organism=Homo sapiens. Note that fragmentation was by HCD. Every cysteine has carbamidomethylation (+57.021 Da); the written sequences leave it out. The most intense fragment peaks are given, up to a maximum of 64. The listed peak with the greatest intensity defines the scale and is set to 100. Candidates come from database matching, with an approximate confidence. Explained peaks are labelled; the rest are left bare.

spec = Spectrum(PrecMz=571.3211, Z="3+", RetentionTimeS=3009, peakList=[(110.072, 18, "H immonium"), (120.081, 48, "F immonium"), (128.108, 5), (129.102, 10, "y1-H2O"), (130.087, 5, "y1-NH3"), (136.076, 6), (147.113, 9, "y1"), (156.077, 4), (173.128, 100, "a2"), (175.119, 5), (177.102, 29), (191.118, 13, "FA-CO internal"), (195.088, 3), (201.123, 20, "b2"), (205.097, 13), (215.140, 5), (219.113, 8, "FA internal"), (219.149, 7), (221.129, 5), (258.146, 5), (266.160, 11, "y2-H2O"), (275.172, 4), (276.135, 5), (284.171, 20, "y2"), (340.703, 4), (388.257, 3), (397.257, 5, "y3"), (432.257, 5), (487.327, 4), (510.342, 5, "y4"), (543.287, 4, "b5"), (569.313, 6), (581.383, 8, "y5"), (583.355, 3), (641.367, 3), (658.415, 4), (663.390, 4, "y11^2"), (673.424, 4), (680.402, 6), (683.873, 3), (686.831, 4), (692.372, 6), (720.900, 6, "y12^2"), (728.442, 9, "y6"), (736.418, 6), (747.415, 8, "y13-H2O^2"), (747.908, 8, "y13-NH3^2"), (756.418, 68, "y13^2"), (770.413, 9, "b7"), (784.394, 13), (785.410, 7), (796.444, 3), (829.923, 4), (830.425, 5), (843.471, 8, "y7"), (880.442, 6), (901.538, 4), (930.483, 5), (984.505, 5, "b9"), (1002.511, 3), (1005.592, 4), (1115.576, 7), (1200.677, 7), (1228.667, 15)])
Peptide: SIADRLNVDFALIHK 99%
Formula: C77H126N22O22 | Monoisotopic mass: 1710.9417 Da | Error: -0.1 ppm | Matched intensity: 63% | Backbone bonds with an ion: 12 of 14 | Measured neutral mass: 1710.941 Da